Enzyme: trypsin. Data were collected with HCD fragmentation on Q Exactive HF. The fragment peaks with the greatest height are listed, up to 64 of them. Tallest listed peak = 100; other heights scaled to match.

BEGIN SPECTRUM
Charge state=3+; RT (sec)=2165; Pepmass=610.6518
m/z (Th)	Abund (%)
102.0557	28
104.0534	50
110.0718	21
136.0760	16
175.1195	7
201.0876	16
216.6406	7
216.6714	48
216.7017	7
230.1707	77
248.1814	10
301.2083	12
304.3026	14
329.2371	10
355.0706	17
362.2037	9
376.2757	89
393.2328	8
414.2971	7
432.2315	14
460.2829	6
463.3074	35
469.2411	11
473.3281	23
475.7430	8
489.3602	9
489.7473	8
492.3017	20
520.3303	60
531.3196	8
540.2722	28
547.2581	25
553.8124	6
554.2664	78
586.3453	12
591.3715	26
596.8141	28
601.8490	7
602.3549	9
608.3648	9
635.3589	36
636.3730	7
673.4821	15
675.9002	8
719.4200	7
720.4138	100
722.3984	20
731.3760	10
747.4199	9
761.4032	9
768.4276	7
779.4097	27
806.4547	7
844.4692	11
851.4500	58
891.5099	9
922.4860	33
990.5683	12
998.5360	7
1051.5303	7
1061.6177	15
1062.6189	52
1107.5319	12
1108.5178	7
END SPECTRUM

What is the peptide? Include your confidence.
[+229.1629]-YVVEMAEGSN[+0.9840]GSK[+229.1629]
Chance of being right: 0.99
Other contenders: none found

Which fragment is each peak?
720.41: b4; 376.28: y1; 230.17: intact tag; 520.33: y3; 851.45: b5; 104.05: immonium M; 635.36: y4; 463.31: y2; 922.49: b6; 102.06: immonium E; 779.41: y6; 591.37: b3; 547.26: y9-NH3^2; 492.30: b2; 136.08: immonium Y; 201.09: internal AE; 761.40: y6-H2O; 393.23: b1; 1051.53: b7

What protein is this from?
Fibronectin type III domain containing 3a (Fndc3a, A0A8I6AXU9), residues 619 to 631.

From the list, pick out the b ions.
b1, b2, b3, b4, b5, b6 and b7.

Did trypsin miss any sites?
No site was missed.

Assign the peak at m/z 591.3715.
At m/z 591.3715 the ion is b3, which denotes the first 3 residues (YVV), charge 1+.